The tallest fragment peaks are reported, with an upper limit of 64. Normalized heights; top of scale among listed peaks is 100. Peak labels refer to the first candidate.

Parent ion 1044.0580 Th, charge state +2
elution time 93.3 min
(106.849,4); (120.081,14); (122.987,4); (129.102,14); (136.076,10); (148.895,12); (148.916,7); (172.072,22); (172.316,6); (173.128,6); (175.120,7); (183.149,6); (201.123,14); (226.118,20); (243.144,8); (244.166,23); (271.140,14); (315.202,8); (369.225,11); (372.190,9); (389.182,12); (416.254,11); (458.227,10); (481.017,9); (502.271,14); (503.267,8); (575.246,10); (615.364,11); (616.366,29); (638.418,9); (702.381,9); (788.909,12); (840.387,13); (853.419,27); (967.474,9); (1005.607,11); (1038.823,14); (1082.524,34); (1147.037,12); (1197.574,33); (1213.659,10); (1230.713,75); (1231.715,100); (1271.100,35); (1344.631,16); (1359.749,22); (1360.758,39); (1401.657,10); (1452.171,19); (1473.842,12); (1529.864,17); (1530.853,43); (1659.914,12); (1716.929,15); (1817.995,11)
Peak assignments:
244.166 y2
315.202 y3
416.254 y4
616.366 y6
1005.607 y9
1230.713 y11
1359.749 y12
1529.864 y14
172.072 b2
271.140 b3
372.190 b4
1082.524 b11
129.102 y1-H2O
840.387 b9-NH3
243.144 a3
389.182 int(PQY)
502.271 int(PQYL)
702.381 int(PQYLIS)
136.076 imm. Y
1231.715 y11 13C
Sequence: GNVTGEGLEPQYLISLTAPK
Est. probability: 99%
Chemical formula: C93H151N23O31; Monoisotopic mass: 2086.0946 Da; Backbone bonds with an ion: 11 of 19; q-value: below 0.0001; Organism: Toxoplasma gondii; Observed mass: 2086.101 Da; Order taken from the database: G1-N2, G5-E6, G7-L8, P10-Q11, Y12-I14, S15-L16, P19-K20

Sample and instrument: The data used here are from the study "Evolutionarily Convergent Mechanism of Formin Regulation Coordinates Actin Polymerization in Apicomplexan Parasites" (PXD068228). Organism(s): Toxoplasma gondii ME49. Recorded for this sample: strain: ME49; extract: in-gel tryptic digest. Enzyme used for proteolysis: trypsin. MS/MS acquired on Orbitrap Eclipse.